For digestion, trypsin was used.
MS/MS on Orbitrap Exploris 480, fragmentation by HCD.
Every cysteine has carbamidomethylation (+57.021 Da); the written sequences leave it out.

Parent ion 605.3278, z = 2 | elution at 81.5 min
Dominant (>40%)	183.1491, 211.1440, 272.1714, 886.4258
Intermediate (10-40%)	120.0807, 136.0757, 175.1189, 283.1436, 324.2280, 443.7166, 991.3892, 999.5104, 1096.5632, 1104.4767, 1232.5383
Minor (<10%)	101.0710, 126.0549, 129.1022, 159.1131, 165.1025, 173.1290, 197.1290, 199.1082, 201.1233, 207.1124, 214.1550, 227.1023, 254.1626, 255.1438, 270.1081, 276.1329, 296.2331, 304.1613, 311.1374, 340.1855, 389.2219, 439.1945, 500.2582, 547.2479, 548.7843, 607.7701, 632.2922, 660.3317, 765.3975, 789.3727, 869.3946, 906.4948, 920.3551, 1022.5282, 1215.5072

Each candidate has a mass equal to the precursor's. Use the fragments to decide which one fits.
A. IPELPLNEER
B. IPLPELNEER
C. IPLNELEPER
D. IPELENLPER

Final answer: B, IPLPELNEER. Count the b and y ions that match: 11 for A, 14 for B, 11 for C and 9 for D.

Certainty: 99%
Peak assignments: 175.1189 y1, 183.1491 a2, 199.1082 int. PE-28, 211.1440 b2, 227.1023 int. PE, 296.2331 a3, 304.1613 y2, 324.2280 b3, 340.1855 int. LPE, 443.7166 y7(2+), 500.2582 y8(2+), 547.2479 y4, 548.7843 y9(2+), 660.3317 y5, 789.3727 y6, 869.3946 y7-17, 886.4258 y7, 906.4948 b8, 999.5104 y8, 1096.5632 y9